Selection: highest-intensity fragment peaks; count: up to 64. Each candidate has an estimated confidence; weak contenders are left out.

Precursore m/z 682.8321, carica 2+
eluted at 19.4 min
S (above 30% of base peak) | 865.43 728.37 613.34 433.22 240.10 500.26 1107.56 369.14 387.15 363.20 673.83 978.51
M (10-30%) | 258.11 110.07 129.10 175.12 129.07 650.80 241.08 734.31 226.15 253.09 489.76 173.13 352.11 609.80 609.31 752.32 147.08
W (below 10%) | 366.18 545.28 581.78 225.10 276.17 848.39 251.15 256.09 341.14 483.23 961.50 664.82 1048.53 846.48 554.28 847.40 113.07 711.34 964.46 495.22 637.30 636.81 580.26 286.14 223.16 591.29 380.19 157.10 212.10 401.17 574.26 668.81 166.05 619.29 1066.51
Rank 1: EQELHDIHSTR, probability 99%
Chemical formula: C56H89N19O21
Monoisotopic mass: 1363.6480 Da
Bond coverage: 9 of 10
From protein: Neuronal membrane glycoprotein M6-a (GPM6A, P51674)
Observed mass: 1363.650 Da
Ions assigned: 110.07: immonium H, 175.12: y1, 223.16: internal LH-CO, 225.10: internal HS, 240.10: b2-H2O, 241.08: b2-NH3, 251.15: internal LH, 253.09: internal HD, 258.11: b2, 276.17: y2, 363.20: y3, 366.18: internal LHD, 369.14: b3-H2O, 380.19: internal ELH, 387.15: b3, 433.22: y7^2+, 483.23: y4-NH3, 489.76: y8^2+, 495.22: internal ELHD, 500.26: y4, 545.28: y9-H2O^2+, 554.28: y9^2+, 609.31: y10-H2O^2+, 609.80: y10-NH3^2+, 613.34: y5, 619.29: b5-H2O, 637.30: b5, 673.83: prec-H2O^2+, 711.34: y6-NH3, 728.37: y6, 734.31: b6-H2O, 752.32: b6, 847.40: b7-H2O, 865.43: y7, 978.51: y8, 1107.56: y9

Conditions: The sample originates from Homo sapiens. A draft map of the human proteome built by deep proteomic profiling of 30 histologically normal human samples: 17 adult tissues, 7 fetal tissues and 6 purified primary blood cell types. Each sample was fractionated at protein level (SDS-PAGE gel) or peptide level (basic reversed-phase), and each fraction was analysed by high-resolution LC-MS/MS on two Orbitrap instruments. Sample details: clinical group: histologically normal; time: adult; material: frontal cortex; extract: basic reversed-phase peptide fractionation; method: basic reversed-phase fractionation, LTQ Orbitrap Elite; fraction: 04. The data were collected using HCD fragmentation.